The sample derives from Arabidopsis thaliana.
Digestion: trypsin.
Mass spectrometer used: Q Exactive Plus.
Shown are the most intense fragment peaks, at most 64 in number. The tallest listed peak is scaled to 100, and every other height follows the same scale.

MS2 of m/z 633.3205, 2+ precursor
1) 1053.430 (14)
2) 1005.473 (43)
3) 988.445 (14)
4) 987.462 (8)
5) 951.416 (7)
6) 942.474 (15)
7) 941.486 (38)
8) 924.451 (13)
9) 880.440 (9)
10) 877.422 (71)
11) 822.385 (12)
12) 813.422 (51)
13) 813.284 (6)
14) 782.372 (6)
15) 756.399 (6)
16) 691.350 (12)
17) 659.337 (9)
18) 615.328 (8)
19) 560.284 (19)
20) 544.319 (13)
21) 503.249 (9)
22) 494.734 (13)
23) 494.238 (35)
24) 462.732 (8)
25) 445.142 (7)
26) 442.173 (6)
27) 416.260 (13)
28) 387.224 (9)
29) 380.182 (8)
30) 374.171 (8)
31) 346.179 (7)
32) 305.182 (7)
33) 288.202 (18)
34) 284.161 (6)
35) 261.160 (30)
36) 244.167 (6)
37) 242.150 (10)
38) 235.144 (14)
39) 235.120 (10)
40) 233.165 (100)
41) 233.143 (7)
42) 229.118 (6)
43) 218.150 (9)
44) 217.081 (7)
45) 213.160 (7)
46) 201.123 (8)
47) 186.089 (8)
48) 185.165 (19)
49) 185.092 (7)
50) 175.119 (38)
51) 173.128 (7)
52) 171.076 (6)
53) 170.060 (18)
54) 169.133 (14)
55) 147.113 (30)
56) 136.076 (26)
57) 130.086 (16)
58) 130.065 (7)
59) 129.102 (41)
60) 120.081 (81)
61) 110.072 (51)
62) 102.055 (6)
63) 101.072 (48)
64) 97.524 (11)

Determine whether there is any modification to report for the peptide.
Yes. Present: oxidation on M6.

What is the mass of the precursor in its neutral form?
First m/z − 1.00728, then × 2: 1264.626 Da.

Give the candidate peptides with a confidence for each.
FLQGEM[Oxidation]QQLR
Match confidence: very high, 99%

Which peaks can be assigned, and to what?
175.119 → y1
288.202 → y2
416.260 → y3
544.319 → y4
691.350 → y5
346.179 → y5^2
877.422 → y7
1005.473 → y8
503.249 → y8^2
261.160 → b2
756.399 → y6-CH4SO
813.422 → y7-CH4SO
987.462 → y8-H2O
988.445 → y8-NH3
494.238 → y8-H2O^2
494.734 → y8-NH3^2
233.165 → a2
186.089 → int QG
242.150 → int LQ
101.072 → Q immonium
102.055 → E immonium
120.081 → F immonium

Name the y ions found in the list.
y1, y2, y3, y4, y5, y7 and y8.

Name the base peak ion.
The identity of the m/z 233.165 peak is a2: the first 2 residues (FL), charge 1+, minus CO.

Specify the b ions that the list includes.
b2.

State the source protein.
Microtubule-associated protein 70-1 (MAP70.1, Q9C9X0), residues 344 to 353 (other genes whose proteins hold it: 12).